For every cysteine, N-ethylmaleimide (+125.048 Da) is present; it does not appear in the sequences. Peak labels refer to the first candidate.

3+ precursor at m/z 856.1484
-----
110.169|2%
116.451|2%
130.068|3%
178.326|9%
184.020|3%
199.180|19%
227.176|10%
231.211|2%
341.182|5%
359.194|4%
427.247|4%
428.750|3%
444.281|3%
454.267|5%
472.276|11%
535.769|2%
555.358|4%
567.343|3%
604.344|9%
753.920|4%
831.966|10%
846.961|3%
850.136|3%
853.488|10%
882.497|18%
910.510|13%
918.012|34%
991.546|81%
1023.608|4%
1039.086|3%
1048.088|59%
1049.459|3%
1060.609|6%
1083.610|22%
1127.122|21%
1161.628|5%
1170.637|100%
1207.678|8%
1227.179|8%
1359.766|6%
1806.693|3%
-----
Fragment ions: 199.18 a2, 227.18 b2, 359.19 internal LSSA, 427.25 y8^2+, 444.28 a5, 454.27 b5-18, 472.28 b5, 555.36 y5, 604.34 y12^2+, 753.92 y15^2+, 831.97 y16^2+, 853.49 y8, 882.50 y17^2+, 910.51 y9, 918.01 y18^2+, 991.55 y19^2+, 1039.09 y20-18^2+, 1048.09 y20^2+, 1060.61 b10, 1083.61 y21^2+, 1127.12 y22^2+, 1161.63 y23-18^2+, 1170.64 y23^2+, 1207.68 y12, 1227.18 y24^2+, 1359.77 b13
Interpretation: ILSSAIFATRPTTPSLGPNSPLLGR
Certainty: 99%
Alternatives: -
PTMs: none; Precursor mass error: -1.8 ppm; Share of listed intensity explained: 91%; Cleavages seen: 14 of 24; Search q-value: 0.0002; Observed mass: 2565.423 Da

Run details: Species in the dataset: Yarrowia lipolytica and Rhodotorula toruloides. Recorded for this sample: strain: IFO0880; material: cells; method: label-free data-dependent acquisition, Orbitrap Fusion Lumos. The protease used was trypsin. The fragments were produced by HCD.